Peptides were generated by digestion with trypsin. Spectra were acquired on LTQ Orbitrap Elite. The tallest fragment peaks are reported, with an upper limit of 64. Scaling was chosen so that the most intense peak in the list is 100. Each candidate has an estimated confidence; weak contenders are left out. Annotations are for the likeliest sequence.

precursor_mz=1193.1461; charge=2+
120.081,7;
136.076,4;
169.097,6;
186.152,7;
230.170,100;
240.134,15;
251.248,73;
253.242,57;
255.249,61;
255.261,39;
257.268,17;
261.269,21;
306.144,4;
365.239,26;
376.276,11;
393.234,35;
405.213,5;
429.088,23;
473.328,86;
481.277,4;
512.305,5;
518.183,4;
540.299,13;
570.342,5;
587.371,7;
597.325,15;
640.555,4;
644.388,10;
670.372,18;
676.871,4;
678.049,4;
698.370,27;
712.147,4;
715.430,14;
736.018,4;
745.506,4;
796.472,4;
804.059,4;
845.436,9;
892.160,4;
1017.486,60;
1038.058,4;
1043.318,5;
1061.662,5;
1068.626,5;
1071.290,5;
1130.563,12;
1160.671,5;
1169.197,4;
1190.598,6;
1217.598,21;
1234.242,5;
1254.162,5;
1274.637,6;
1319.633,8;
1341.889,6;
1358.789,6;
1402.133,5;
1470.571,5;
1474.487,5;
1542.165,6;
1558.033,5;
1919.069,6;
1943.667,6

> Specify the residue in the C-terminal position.
Lysine, symbol K.

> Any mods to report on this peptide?
Yes - a TMT 6/10/11-plex tag on the N-terminus and a TMT 6/10/11-plex tag on K19.

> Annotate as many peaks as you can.
376.28: y1 | 473.33: y2 | 587.37: y3 | 644.39: y4 | 715.43: y5 | 393.23: b1 | 540.30: b2 | 597.33: b3 | 698.37: b4 | 845.44: b5 | 1017.49: b7 | 1130.56: b8 | 1217.60: b9 | 570.34: y3-NH3 | 365.24: a1 | 512.31: a2 | 670.37: a4 | 240.13: internal-PAA | 306.14: internal-FGT | 481.28: internal-PAAIAG | 120.08: immonium F | 136.08: immonium Y | 230.17: tag ion

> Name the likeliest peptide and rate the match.
- (tmt)-YFGTFGDLSTPAAIAGNPK(tmt) | 99%

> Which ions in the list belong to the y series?
y1, y2, y3, y4 and y5.

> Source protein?
Hemoglobin subunit epsilon 1 (A0A3Q2D152), residues 42 to 60.

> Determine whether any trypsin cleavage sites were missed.
None present.